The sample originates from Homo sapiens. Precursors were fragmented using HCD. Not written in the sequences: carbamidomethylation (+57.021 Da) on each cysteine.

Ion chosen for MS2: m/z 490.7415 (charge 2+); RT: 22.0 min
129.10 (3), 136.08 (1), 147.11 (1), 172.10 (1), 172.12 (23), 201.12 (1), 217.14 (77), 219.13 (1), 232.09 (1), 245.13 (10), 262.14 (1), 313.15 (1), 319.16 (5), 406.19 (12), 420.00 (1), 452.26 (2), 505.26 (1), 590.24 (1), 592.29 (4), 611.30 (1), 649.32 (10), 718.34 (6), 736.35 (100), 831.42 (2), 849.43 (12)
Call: MISGSVSGDK
Certainty: 0.99
Other candidates: none found
Modified residues: none; Formula: C39H69N11O16S; Precursor mass error: +4.1 ppm; Bond coverage: 9 of 9; Protein: Zinc finger protein Pegasus (IKZF5, Q9H5V7); Position in protein: 28-37; Neutral mass: 979.468 Da; Order not shown by the fragments: none
Annotated peaks: 129.10 y1-H2O, 147.11 y1, 201.12 internal IS, 217.14 a2, 232.09 internal SGS, 245.13 b2, 262.14 y2, 319.16 y3, 406.19 y4, 505.26 y5, 592.29 y6, 649.32 y7, 718.34 y8-H2O, 736.35 y8, 831.42 y9-H2O, 849.43 y9